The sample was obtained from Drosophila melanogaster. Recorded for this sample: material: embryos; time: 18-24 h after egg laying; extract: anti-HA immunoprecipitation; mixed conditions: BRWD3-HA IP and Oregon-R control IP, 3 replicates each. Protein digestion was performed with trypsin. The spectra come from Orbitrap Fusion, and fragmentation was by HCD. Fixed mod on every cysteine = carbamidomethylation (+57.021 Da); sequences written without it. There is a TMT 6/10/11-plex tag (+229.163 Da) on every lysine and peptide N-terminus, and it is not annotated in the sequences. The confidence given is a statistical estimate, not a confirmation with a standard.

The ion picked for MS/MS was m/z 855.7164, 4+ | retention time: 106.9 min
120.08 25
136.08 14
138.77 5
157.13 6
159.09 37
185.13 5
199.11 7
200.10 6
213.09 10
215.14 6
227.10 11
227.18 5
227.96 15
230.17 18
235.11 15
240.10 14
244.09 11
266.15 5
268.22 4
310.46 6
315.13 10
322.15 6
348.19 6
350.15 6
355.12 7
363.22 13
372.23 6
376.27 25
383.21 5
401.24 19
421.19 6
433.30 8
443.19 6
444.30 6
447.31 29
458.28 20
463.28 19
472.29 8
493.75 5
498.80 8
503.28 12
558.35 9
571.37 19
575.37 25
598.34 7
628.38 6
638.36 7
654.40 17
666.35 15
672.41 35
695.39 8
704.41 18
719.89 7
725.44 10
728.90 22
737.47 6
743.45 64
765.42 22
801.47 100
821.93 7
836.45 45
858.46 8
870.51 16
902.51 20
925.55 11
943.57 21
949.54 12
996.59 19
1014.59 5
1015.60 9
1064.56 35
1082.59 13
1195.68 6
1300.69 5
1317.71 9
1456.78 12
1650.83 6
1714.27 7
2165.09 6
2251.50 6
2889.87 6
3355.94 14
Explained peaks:
y1	376.27
y2	447.31
y3	575.37
y4	704.41
y5	801.47
y5^2+	401.24
y6	902.51
y7	1015.60
y10	1317.71
b2	458.28
b3	571.37
b4	672.41
b5	743.45
b7	943.57
b12	1456.78
y3-NH3	558.35
y10-NH3	1300.69
b4-H2O	654.40
b5-H2O	725.44
b7-H2O	925.55
b8-H2O	996.59
internal AL-CO	157.13
internal AL	185.13
internal TP	199.11
internal AQ	200.10
internal IT	215.14
internal PE	227.10
internal LL	227.18
internal YA	235.11
internal QD	244.09
internal AQD	315.13
internal WY-CO	322.15
internal YAL	348.19
internal WY	350.15
internal AWY	421.19
internal AQDQ	443.19
imm. Y	136.08
imm. W	159.09
tag ion	230.17
Possible identities:
- EVITALSAQDQAWYALLTSNLTPEQAK, 99%
Modifications: only the fixed ones | Formula: C148[13C]8H249N35[15N]2O48 | Theoretical neutral mass: 3418.8390 Da | Mass error: -0.7 ppm | Cleavages seen: 14 of 26 | Protein's organism: Drosophila melanogaster | Precursor neutral mass: 3418.836 Da | Order not fixed by the main ion series: E1-V2, L6-S7, A8-A12, W13-L17, T18-N20